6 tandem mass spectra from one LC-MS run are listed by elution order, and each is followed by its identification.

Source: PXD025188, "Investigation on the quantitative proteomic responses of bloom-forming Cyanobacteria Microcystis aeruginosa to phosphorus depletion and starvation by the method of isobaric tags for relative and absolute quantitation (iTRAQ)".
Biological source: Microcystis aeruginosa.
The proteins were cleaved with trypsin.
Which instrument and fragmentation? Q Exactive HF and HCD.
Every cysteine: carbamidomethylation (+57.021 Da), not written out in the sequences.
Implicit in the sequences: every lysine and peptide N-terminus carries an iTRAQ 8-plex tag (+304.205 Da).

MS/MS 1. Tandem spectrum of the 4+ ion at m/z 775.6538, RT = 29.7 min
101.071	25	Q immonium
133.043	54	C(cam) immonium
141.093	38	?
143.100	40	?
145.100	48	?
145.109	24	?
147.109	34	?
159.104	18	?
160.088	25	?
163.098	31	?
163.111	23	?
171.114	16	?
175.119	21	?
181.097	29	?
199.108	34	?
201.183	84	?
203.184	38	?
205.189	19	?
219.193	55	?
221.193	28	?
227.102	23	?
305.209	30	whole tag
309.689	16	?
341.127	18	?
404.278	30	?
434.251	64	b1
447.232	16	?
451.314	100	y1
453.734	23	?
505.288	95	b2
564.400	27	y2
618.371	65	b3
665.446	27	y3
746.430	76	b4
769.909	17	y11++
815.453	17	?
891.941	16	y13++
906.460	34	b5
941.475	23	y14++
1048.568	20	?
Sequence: EALQCPTLVEDDRTGMSPETLK with an M+1 precursor (0.99)
Source protein: Alpha-1,4 glucan phosphorylase (MAE_20180, B0JXL3)

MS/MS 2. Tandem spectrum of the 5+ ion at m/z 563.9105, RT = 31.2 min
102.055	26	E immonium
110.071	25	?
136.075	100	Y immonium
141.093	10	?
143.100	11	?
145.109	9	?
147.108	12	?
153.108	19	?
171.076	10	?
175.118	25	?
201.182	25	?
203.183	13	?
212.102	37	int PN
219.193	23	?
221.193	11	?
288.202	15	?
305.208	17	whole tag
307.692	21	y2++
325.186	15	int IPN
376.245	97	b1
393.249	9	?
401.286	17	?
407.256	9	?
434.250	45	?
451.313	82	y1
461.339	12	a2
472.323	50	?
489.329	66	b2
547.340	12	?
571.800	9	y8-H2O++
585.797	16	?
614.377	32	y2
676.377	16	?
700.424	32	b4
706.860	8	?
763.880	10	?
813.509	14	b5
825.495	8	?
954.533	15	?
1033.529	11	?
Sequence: AIPNLLVM(+15.99)RPGDGTETSGAYK with an M+1 precursor (0.90)
Source protein: Transketolase (MAE_14970, B0JUD1)

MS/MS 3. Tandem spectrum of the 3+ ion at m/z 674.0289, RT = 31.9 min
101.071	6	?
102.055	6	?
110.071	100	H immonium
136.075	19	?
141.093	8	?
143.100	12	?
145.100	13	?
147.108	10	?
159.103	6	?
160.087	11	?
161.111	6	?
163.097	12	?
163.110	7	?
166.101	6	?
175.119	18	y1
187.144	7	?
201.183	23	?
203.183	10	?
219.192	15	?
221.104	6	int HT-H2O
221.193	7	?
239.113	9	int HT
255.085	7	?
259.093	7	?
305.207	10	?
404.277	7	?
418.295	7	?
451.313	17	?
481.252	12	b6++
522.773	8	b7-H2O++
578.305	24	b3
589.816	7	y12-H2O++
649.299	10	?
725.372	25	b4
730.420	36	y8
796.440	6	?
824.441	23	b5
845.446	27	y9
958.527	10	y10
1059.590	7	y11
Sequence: GTN(+0.98)FVHTLN(+0.98)GSGLAIGR (0.95)
Error: -2.1 ppm
Source protein: Serine--tRNA ligase (serS, B0JTT9)

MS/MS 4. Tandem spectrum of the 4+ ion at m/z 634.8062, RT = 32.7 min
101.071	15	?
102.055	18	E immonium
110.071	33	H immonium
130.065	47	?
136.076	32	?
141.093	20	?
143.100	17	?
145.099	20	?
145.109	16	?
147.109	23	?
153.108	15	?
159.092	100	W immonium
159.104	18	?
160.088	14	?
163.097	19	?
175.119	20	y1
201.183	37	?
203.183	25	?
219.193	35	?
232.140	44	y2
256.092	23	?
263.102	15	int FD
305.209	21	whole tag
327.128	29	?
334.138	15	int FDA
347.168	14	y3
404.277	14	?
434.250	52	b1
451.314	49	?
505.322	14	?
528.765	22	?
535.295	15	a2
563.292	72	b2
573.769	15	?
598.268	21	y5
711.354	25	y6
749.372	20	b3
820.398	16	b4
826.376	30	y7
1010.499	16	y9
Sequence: EEWAGTDAVFDAIDINHDGR with an M+1 precursor (0.99)
Source protein: Transaldolase (tal, B0JSK1)

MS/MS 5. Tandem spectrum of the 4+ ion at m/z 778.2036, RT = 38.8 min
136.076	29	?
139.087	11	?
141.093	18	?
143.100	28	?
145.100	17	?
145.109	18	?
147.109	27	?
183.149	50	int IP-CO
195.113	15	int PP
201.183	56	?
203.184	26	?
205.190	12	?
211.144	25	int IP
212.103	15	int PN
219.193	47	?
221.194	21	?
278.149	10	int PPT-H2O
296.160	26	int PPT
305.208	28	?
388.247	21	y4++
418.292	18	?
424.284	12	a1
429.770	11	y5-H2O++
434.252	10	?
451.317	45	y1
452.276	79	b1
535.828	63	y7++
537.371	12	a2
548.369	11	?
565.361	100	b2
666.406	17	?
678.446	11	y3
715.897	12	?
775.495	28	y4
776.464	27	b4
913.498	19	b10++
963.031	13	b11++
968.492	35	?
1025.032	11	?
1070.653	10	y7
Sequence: FIPNPFEKDEVIPPTPLNK with an M+2 precursor (0.99)

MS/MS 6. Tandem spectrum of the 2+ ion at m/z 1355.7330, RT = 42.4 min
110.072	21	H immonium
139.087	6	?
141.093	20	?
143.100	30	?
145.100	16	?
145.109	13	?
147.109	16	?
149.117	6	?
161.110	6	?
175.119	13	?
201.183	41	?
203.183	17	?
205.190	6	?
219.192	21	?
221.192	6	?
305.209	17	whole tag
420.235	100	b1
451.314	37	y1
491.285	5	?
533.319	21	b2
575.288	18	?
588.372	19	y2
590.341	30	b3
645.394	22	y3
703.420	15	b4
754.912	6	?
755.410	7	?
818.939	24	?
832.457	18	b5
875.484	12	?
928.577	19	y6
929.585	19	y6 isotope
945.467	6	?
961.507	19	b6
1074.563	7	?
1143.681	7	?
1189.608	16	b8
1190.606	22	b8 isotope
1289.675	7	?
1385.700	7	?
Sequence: DLGLEEIDVYDVDGLLGHK with an M+2 precursor (0.99)
Source protein: Polyphosphate kinase (ppk, B0JFJ0)